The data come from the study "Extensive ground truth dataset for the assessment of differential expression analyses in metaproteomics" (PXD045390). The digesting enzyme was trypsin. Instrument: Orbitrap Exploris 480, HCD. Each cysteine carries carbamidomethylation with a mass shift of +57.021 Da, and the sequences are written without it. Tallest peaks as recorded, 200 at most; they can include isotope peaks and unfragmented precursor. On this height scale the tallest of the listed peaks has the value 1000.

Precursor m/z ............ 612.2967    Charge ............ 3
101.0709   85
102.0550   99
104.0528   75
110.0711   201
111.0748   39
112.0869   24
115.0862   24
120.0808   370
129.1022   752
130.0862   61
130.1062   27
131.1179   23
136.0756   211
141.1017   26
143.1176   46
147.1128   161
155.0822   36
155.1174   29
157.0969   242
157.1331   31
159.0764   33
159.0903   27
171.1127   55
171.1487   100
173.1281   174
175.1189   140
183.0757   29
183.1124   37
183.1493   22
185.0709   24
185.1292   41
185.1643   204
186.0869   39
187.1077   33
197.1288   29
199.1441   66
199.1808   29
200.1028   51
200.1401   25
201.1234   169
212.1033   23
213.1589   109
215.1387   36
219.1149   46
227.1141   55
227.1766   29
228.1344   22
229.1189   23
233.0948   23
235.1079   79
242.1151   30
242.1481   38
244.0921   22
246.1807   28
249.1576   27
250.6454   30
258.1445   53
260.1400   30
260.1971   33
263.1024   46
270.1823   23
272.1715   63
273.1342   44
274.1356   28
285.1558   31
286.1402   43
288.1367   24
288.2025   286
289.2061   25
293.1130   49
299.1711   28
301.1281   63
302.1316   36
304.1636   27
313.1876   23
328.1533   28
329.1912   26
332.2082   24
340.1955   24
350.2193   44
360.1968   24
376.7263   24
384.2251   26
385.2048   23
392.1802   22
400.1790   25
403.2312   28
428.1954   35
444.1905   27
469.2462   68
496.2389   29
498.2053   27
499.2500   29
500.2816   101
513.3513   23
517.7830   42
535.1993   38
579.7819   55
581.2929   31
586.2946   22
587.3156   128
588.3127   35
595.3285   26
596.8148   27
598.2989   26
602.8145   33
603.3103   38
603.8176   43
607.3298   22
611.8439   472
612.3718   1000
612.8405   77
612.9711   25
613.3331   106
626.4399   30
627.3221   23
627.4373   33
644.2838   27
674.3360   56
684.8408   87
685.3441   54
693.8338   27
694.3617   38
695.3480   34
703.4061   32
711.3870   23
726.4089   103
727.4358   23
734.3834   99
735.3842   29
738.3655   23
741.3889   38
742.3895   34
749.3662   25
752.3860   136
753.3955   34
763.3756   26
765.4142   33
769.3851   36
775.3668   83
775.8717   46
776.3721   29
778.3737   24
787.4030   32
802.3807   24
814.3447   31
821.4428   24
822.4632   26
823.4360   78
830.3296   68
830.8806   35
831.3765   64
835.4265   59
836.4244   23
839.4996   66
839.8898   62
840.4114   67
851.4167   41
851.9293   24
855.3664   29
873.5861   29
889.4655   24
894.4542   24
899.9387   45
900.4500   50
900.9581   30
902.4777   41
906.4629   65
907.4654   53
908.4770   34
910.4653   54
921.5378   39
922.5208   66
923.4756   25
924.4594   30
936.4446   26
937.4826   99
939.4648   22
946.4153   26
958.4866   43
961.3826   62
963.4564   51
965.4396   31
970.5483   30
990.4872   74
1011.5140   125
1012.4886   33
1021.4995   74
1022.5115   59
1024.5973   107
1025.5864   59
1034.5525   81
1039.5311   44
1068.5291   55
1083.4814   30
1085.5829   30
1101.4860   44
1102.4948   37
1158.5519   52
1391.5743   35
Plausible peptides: {"GVEYVEHDATFSPDLR": "very likely, 90%"}
PTMs: none; Monoisotopic mass: 1833.8533 Da; Explained intensity: 34%; Cleavages seen: 13 of 15; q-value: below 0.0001; Neutral mass: 1833.868 Da
Marked peaks: 175.1189 [y1], 288.2025 [y2], 403.2312 [y3], 500.2816 [y4], 250.6454 [y4++], 587.3156 [y5], 734.3834 [y6], 835.4265 [y7], 906.4629 [y8], 1021.4995 [y9], 1158.5519 [y10], 579.7819 [y10++], 693.8338 [y12++], 775.3668 [y13++], 839.8898 [y14++], 157.0969 [b2], 286.1402 [b3], 1101.4860 [b10], 830.8806 [b15++], 285.1558 [y5-H2O++], 831.3765 [y14-NH3++], 1083.4814 [b10-H2O], 129.1022 [a2], 258.1445 [a3], 201.1234 [int. VE-CO], 229.1189 [int. VE], 235.1079 [int. FS], 293.1130 [int. EY], 392.1802 [int. VEY], 102.0550 [E immonium], 110.0711 [H immonium], 112.0869 [R-NH3 immonium], 120.0808 [F immonium], 136.0756 [Y immonium], 111.0748 [H immonium M+1], 130.1062 [a2 M+1], 289.2061 [y2 M+1], 735.3842 [y6 M+1], 775.8717 [y13++ M+1], 776.3721 [y13++ M+2], 836.4244 [y7 M+1], 907.4654 [y8 M+1], 908.4770 [y8 M+2], 1022.5115 [y9 M+1], 1102.4948 [b10 M+1]